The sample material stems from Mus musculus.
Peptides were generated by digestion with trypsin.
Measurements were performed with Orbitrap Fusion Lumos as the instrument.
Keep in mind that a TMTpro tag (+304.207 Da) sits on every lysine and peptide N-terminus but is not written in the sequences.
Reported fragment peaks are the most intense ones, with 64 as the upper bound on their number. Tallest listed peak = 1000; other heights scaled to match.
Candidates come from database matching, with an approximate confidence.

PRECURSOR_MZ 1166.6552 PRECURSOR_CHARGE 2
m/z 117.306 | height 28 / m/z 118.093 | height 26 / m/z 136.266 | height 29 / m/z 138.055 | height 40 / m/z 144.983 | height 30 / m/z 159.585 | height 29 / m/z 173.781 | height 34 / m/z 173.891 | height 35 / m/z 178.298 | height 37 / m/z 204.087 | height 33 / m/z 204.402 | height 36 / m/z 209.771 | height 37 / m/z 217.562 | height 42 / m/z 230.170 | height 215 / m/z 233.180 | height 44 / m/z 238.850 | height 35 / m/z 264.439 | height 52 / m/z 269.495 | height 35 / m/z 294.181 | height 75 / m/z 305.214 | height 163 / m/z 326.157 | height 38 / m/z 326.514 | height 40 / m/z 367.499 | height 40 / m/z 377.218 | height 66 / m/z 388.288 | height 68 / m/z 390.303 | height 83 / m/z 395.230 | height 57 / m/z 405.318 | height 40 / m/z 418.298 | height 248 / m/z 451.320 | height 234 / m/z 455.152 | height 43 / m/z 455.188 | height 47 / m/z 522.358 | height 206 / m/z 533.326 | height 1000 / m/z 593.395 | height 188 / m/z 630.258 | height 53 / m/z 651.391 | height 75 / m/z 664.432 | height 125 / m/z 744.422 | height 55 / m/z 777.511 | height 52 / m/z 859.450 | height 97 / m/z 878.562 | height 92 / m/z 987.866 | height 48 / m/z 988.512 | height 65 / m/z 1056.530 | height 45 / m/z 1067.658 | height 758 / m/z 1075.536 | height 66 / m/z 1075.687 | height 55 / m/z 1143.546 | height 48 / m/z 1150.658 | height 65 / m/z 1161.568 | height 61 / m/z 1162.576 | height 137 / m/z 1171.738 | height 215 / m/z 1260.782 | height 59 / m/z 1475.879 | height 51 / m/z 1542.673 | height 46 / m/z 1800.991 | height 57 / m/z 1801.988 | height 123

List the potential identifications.
- LDPGGDQSSPPVTLAAAK: almost certain

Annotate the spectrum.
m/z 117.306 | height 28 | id unknown / m/z 118.093 | height 26 | id unknown / m/z 136.266 | height 29 | id unknown / m/z 138.055 | height 40 | id unknown / m/z 144.983 | height 30 | id unknown / m/z 159.585 | height 29 | id unknown / m/z 173.781 | height 34 | id unknown / m/z 173.891 | height 35 | id unknown / m/z 178.298 | height 37 | id unknown / m/z 204.087 | height 33 | id unknown / m/z 204.402 | height 36 | id unknown / m/z 209.771 | height 37 | id unknown / m/z 217.562 | height 42 | id unknown / m/z 230.170 | height 215 | id unknown / m/z 233.180 | height 44 | id unknown / m/z 238.850 | height 35 | id unknown / m/z 264.439 | height 52 | id unknown / m/z 269.495 | height 35 | id unknown / m/z 294.181 | height 75 | id int PPV / m/z 305.214 | height 163 | id intact tag / m/z 326.157 | height 38 | id unknown / m/z 326.514 | height 40 | id unknown / m/z 367.499 | height 40 | id unknown / m/z 377.218 | height 66 | id unknown / m/z 388.288 | height 68 | id unknown / m/z 390.303 | height 83 | id a1 / m/z 395.230 | height 57 | id int PPVT / m/z 405.318 | height 40 | id unknown / m/z 418.298 | height 248 | id b1 / m/z 451.320 | height 234 | id y1 / m/z 455.152 | height 43 | id unknown / m/z 455.188 | height 47 | id int PGGDQ / m/z 522.358 | height 206 | id y2 / m/z 533.326 | height 1000 | id b2 / m/z 593.395 | height 188 | id y3 / m/z 630.258 | height 53 | id unknown / m/z 651.391 | height 75 | id unknown / m/z 664.432 | height 125 | id y4 / m/z 744.422 | height 55 | id b5 / m/z 777.511 | height 52 | id y5 / m/z 859.450 | height 97 | id b6 / m/z 878.562 | height 92 | id y6 / m/z 987.866 | height 48 | id unknown / m/z 988.512 | height 65 | id unknown / m/z 1056.530 | height 45 | id b8-H2O / m/z 1067.658 | height 758 | id unknown / m/z 1075.536 | height 66 | id unknown / m/z 1075.687 | height 55 | id unknown / m/z 1143.546 | height 48 | id unknown / m/z 1150.658 | height 65 | id unknown / m/z 1161.568 | height 61 | id b9 / m/z 1162.576 | height 137 | id unknown / m/z 1171.738 | height 215 | id y9 / m/z 1260.782 | height 59 | id unknown / m/z 1475.879 | height 51 | id unknown / m/z 1542.673 | height 46 | id unknown / m/z 1800.991 | height 57 | id unknown / m/z 1801.988 | height 123 | id unknown

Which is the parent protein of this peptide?
Integrin alpha-3 (Itga3, Q62470), residues 879 to 896.